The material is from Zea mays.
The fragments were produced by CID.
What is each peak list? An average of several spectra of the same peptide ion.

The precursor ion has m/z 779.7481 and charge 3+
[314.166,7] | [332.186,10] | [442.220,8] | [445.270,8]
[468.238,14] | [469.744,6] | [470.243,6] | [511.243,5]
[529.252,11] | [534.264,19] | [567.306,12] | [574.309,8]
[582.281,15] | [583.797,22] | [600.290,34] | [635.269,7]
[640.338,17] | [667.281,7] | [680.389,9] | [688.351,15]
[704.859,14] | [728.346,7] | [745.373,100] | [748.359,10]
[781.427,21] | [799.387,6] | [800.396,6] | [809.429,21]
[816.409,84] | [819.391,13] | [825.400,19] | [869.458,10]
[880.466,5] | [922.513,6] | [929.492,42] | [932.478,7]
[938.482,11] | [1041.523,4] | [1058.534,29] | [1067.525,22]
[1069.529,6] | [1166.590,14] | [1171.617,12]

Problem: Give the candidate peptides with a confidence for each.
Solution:
1. ALEQSAPQLEVLEIAGNEINAK (secure)

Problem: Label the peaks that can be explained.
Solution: y3 (332.19) | y4 (445.27) | y5 (574.31) | y6 (688.35) | y7 (745.37) | y8 (816.41) | y9 (929.49) | y10 (1058.53) | y11 (1171.62) | y16^2 (869.46) | b3 (314.17) | b4 (442.22) | b5 (529.25) | b6 (600.29) | b8 (825.40) | b9 (938.48) | b10 (1067.53) | b11 (1166.59) | y7-NH3 (728.35) | y8-NH3 (799.39) | b5-H2O (511.24) | b6-H2O (582.28) | int(PQLE) (468.24) | int(PQLEV) (567.31) | int(PQLEVL) (680.39)